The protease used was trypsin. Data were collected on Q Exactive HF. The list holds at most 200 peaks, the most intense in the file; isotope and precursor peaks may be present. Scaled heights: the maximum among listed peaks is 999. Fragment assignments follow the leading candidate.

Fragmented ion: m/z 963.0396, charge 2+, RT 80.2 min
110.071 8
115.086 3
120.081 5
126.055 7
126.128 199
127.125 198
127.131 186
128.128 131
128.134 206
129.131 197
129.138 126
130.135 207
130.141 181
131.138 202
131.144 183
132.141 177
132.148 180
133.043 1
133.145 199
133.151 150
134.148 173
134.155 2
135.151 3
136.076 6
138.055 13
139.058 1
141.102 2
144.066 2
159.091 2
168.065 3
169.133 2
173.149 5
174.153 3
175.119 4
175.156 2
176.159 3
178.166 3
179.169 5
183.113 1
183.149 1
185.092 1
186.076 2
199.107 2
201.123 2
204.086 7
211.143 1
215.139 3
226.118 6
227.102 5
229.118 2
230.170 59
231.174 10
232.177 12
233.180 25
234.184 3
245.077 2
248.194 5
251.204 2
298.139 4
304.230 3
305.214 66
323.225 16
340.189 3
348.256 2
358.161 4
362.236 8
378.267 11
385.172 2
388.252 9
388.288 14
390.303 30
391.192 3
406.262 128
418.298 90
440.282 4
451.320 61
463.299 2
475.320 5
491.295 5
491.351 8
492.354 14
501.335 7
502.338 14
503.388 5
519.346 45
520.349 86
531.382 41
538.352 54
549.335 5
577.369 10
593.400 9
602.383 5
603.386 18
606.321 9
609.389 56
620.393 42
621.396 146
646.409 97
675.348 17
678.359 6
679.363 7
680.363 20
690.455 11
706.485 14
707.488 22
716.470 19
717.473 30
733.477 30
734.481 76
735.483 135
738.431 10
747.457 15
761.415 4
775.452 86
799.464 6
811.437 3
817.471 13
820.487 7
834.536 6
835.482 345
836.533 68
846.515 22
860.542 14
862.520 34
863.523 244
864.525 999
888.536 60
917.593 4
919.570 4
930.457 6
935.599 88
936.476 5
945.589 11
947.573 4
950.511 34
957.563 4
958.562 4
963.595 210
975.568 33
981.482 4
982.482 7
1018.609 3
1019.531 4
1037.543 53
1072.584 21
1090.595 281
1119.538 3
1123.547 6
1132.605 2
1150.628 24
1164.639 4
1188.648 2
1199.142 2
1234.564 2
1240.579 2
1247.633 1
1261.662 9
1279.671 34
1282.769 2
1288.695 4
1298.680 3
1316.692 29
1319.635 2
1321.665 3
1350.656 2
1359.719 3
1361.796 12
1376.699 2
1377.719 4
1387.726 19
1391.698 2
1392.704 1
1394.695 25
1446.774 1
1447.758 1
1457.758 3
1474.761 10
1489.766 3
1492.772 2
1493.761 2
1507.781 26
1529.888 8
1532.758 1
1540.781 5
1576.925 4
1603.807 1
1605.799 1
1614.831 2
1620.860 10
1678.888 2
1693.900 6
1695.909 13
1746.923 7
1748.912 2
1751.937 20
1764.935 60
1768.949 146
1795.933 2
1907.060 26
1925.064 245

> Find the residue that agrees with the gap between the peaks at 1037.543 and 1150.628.
The interval measures 113.085 and matches leucine or isoleucine (L/I), residue mass 113.084.

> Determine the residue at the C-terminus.
It is lysine (K).

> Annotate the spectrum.
451.320 y1 | 538.352 y2 | 609.389 y3 | 738.431 y4 | 835.482 y5 | 950.511 y6 | 1037.543 y7 | 1150.628 y8 | 1279.671 y9 | 1394.695 y10 | 1507.781 y11 | 418.298 b1 | 531.382 b2 | 646.409 b3 | 775.452 b4 | 888.536 b5 | 975.568 b6 | 1090.595 b7 | 1316.692 b9 | 1387.726 b10 | 1474.761 b11 | 817.471 y5-H2O | 1019.531 y7-H2O | 1261.662 y9-H2O | 1489.766 y11-H2O | 957.563 b6-H2O | 1072.584 b7-H2O | 1298.680 b9-H2O | 390.303 a1 | 503.388 a2 | 747.457 a4 | 860.542 a5 | 947.573 a6 | 1288.695 a9 | 1925.064 precursor | 298.139 int(PEA) | 358.161 int(LDE) | 385.172 int(PEAS) | 305.214 cleaved tag | 126.128 tag reporter | 127.125 tag reporter | 127.131 tag reporter | 128.128 tag reporter | 128.134 tag reporter | 129.131 tag reporter | 129.138 tag reporter | 130.135 tag reporter | 130.141 tag reporter | 131.138 tag reporter | 131.144 tag reporter | 132.141 tag reporter | 132.148 tag reporter | 133.145 tag reporter | 133.151 tag reporter | 134.148 tag reporter | 134.155 tag reporter | 135.151 tag reporter | 958.562 b6-H2O iso1

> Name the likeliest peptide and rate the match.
{"(tmtpro)-LLDELSDPEASK(tmtpro)": 0.99}